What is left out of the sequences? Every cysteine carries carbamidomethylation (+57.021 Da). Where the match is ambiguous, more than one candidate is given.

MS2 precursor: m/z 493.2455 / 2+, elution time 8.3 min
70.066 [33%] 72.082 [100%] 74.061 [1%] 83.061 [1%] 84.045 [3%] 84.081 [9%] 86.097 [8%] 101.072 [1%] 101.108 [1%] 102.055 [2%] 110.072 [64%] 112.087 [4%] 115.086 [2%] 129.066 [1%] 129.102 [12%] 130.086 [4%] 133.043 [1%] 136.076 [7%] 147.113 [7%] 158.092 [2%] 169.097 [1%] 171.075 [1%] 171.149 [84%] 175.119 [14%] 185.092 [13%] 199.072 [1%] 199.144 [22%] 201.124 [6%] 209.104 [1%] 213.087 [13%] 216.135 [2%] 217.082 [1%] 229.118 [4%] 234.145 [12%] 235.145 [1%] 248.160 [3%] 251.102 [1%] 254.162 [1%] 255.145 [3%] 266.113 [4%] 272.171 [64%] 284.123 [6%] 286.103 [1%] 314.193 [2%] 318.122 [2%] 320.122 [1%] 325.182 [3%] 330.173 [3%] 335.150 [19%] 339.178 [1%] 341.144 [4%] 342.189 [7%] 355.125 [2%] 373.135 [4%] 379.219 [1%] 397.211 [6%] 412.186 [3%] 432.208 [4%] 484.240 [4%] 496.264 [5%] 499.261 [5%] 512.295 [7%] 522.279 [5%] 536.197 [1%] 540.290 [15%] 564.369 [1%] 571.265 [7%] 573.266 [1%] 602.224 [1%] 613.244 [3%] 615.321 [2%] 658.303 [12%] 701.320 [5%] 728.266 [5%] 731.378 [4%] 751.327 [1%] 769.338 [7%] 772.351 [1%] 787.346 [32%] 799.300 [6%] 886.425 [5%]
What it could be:
#1 VVESSSYSK, 0.99
Calculated monoisotopic mass: 984.4764 Da
Intensity explained: 47%
Bond coverage: 6 of 8
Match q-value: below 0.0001
Protein: Glycerol-3-phosphate acyltransferase (MXAN_3288, Q1D786)
Residues: 470-478
Precursor neutral mass: 984.476 Da
Order taken from the database: none
Fragment annotation: 72.082 [Imm-V], 84.045 [Imm-E-H2O], 84.081 [Imm-K-NH3], 101.108 [Imm-K], 102.055 [Imm-E], 129.102 [y1-H2O], 130.086 [y1-NH3], 136.076 [Imm-Y], 147.113 [y1], 171.149 [a2], 199.072 [internal-ES-H2O], 199.144 [b2], 201.124 [internal-VE-CO], 216.135 [y2-H2O], 217.082 [internal-ES], 229.118 [internal-VE], 234.145 [y2], 251.102 [internal-SY], 397.211 [y3], 484.240 [y4], 658.303 [y6], 769.338 [y7-H2O], 787.346 [y7]
Apparently also in the isolation window: DPAGAADDPR [z=2] - 175.119 [y1], 213.087 [b2], 272.171 [y2], 284.123 [b3], 341.144 [b4], 412.186 [b5], 573.266 [y5], 701.320 [y7]

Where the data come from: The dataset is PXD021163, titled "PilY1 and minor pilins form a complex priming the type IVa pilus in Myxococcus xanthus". Taxon: Myxococcus xanthus DK 1622. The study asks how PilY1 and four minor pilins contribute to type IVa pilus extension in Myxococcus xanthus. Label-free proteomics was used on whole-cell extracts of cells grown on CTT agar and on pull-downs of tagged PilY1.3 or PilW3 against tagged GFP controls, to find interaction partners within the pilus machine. Sample conditions: strain: DK1622 derivative. Peptides were generated by digestion with trypsin. The spectra were recorded on Q Exactive.